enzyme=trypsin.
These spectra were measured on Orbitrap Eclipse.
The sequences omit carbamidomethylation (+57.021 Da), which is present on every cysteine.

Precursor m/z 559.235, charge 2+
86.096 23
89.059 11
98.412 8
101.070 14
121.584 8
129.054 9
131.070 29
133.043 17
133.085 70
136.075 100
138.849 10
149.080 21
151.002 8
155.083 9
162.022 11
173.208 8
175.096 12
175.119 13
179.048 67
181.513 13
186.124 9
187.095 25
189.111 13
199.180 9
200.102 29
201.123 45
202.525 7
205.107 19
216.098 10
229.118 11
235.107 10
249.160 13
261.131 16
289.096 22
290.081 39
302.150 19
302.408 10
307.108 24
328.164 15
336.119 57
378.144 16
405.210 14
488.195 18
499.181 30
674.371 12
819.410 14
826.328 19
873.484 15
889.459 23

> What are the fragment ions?
179.048  y1+
307.108  y2+
378.144  y3+
336.119  b3+
499.181  b4+
289.096  y2-H2O+
290.081  y2-NH3+
488.195  y4-H2O+
328.164  internal QAQ
405.210  internal YIQ
86.096  imm L/I
101.070  imm Q
133.043  imm C(cam)
136.075  imm Y

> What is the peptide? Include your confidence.
DGYYIQAQC (near certain)

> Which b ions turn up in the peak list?
b3 and b4.

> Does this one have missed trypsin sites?
Missed cleavages: none.

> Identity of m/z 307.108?
m/z 307.108 is labelled y2+, which refers to the last 2 residues (QC), charge 1+.

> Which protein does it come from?
GTP-binding nuclear protein Ran (RAN, P62826), residues 77 to 85.